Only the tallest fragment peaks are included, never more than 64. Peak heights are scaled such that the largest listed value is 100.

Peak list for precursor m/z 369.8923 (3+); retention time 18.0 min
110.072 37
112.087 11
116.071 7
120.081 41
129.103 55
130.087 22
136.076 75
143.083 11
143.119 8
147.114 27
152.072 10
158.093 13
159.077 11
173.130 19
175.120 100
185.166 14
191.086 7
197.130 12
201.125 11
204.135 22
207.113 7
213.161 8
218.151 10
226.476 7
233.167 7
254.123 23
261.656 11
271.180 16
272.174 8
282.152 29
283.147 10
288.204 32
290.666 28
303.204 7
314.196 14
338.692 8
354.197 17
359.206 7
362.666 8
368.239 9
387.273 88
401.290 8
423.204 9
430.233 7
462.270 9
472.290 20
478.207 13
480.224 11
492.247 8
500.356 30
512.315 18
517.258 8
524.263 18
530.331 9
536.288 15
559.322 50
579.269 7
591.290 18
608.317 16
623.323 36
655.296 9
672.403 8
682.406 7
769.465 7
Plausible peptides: {"KHDNLIVLR": 0.99}
Calculated monoisotopic mass: 1106.6560 Da
Explained intensity: 32%
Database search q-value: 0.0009
Precursor neutral mass: 1106.655 Da
Matched peaks:
110.072  imm H
112.087  imm R-NH3
158.093  y1-NH3
175.120  y1
271.180  y2-NH3
288.204  y2
387.273  y3
478.207  b4-NH3
480.224  HDNL internal
500.356  y4
591.290  b5-NH3
608.317  b5

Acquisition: Protease: trypsin. Tandem mass spectra were obtained by HCD.